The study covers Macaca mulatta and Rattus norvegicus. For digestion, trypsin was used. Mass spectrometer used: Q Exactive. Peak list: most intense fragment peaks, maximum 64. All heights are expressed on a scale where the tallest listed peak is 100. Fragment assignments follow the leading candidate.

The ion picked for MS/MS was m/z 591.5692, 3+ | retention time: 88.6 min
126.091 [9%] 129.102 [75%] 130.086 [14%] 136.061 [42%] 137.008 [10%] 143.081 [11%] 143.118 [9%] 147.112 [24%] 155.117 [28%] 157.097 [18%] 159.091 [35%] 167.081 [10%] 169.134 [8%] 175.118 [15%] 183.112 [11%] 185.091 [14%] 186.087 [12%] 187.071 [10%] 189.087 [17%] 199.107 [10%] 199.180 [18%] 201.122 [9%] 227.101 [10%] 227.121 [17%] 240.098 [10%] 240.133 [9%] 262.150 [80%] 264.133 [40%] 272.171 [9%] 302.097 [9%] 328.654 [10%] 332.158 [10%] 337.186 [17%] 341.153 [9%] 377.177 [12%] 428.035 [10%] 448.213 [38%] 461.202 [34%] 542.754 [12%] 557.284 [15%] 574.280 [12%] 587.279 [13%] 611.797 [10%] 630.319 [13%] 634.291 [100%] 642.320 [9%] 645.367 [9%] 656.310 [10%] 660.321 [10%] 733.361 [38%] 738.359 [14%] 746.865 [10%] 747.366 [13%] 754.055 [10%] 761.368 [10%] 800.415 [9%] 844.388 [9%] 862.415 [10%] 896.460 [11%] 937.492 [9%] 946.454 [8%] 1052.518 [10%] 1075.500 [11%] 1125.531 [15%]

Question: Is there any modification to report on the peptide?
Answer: Yes. Mods: phosphorylation on S3 and phosphorylation on S7.

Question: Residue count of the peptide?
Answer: The peptide has 15 residues.

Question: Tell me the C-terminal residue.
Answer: Arginine, symbol R.

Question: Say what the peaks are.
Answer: [(175.118, "y1"), (262.150, "y2"), (377.177, "y3"), (448.213, "y4"), (634.291, "y5"), (733.361, "y6"), (189.087, "b2"), (844.388, "y7-H2O"), (1125.531, "y10-H3PO4"), (611.797, "y11-H3PO4^2+"), (660.321, "y12-H3PO4^2+"), (159.091, "immonium W")]

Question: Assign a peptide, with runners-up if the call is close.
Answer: STS[Phospho]PPPS[Phospho]PEVWADSR
Conf.: good
Other possibilities: none in contention

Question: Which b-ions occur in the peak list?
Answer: b2.

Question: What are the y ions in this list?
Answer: y1, y2, y3, y4, y5 and y6.

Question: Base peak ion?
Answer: The annotation at m/z 634.291 is y5, which stands for the last 5 residues (WADSR), charge 1+.

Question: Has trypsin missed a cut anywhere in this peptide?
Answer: It has none.